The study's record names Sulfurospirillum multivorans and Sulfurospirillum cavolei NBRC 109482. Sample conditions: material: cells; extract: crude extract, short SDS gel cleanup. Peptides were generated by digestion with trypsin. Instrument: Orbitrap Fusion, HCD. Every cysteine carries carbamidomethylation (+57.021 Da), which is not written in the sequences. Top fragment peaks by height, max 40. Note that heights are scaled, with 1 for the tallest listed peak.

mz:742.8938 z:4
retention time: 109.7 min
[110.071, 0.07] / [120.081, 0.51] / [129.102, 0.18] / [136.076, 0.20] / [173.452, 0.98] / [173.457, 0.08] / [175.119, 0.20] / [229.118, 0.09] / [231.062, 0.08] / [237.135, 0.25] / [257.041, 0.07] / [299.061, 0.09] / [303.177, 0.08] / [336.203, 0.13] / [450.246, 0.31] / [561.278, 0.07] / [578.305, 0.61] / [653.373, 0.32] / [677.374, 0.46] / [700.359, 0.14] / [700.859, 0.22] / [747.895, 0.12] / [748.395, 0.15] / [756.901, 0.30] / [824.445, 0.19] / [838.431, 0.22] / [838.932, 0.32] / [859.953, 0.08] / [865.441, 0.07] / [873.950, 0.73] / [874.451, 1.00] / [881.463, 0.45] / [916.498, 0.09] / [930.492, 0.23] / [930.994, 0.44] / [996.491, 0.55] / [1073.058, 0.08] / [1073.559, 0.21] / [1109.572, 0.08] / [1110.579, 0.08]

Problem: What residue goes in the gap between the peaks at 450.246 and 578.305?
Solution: gap=128.059; residue=glutamine (Q); residue mass=128.059

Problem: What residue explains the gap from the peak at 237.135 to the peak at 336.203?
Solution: Difference 99.068, in line with valine (V) (residue mass 99.068).

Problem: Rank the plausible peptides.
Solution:
- VHVGNNVGIGVDHTIYALIDGFVQFQR 0.99

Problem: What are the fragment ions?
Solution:
110.071 → Imm-H
120.081 → Imm-F
136.076 → Imm-Y
175.119 → y1+
229.118 → internal-ID
237.135 → b2+
303.177 → y2+
336.203 → b3+
450.246 → y3+
561.278 → y4-NH3+
578.305 → y4+
677.374 → y5+
700.359 → b14++
700.859 → b14++ M+1
747.895 → b15-H2O++
748.395 → b15-H2O++ M+1
756.901 → b15++
824.445 → y6+
838.431 → b16++
838.932 → b16++ M+1
865.441 → b17-NH3++
873.950 → b17++
874.451 → b17++ M+1
881.463 → y7+
930.492 → b18++
930.994 → b18++ M+1
996.491 → y8+
1073.058 → b21++
1109.572 → y9+
1110.579 → y9+ M+1

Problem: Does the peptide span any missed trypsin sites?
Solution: None were missed.

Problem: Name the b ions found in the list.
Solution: b2, b3, b14, b15, b16, b17, b18 and b21.